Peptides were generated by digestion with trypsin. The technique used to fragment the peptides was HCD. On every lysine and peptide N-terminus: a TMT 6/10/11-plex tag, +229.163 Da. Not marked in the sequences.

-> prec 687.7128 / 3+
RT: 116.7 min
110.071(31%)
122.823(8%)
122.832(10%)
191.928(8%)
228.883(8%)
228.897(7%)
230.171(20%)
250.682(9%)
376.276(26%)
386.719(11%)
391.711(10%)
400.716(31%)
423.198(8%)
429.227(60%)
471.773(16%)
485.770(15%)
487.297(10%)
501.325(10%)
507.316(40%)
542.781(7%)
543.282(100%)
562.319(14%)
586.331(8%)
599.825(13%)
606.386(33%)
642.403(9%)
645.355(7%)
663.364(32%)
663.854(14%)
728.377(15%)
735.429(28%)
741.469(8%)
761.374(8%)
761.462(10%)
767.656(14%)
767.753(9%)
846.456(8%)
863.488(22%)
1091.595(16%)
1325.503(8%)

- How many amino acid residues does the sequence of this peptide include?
  14 amino acid residues.

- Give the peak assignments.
  y1+ +K at 376.28; y2+ +M at 507.32; y3+ +V at 606.39; y4+ +E at 735.43; y5+ +Q at 863.49; y7+ +DI at 1091.60; b3+ +NAF at 562.32; b4+ +T at 663.36; b5++ +H at 400.72; b6++ +G at 429.23; b7++ +I at 485.77; b8++ +D at 543.28; b9++ +I at 599.83; b10++ +Q at 663.85; b11++ +E at 728.38; y5-NH3+ at 846.46; b4-H2O+ at 645.36; b5-H2O++ at 391.71; HGID internal at 423.20; imm. H at 110.07; cleaved tag at 230.17

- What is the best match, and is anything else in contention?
  #1 NAFTHGIDIQEVMK	99%

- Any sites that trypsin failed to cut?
  It has none.

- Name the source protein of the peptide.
  Glycosyltransferase (CYJ91_08850, A0AAP8LVW8), residues 359 to 372; number of other genes with the same peptide: 1.

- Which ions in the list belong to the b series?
  b3, b4, b5, b6, b7, b8, b9, b10 and b11.

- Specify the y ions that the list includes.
  y1, y2, y3, y4, y5 and y7.